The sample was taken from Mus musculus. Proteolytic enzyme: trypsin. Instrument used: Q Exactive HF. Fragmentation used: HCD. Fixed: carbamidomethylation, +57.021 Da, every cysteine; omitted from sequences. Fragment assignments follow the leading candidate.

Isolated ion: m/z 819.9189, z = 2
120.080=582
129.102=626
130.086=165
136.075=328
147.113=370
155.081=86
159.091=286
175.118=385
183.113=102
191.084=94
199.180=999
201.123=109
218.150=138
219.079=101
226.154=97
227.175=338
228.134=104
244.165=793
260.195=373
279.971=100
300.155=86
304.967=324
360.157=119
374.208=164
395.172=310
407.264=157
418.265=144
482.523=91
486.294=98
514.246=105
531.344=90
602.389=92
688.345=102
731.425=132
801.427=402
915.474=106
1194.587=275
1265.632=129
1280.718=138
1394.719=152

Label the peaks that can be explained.
y1 = 147.11, y2 = 218.15, y4 = 418.27, y5 = 531.34, y6 = 602.39, y7 = 731.43, y11 = 1194.59, y12 = 1265.63, b2 = 227.18, b3 = 374.21, y1-H2O = 129.10, y1-NH3 = 130.09, y2-NH3 = 201.12, a2 = 199.18, imm. Y = 136.08

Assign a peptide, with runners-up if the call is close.
LIM(+15.99)AGNYEEALSIAK, very high

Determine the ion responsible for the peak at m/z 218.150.
m/z 218.150 is due to y2, that is, the last 2 residues (AK), charge 1+.

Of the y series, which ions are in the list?
y1, y2, y4, y5, y6, y7, y11 and y12.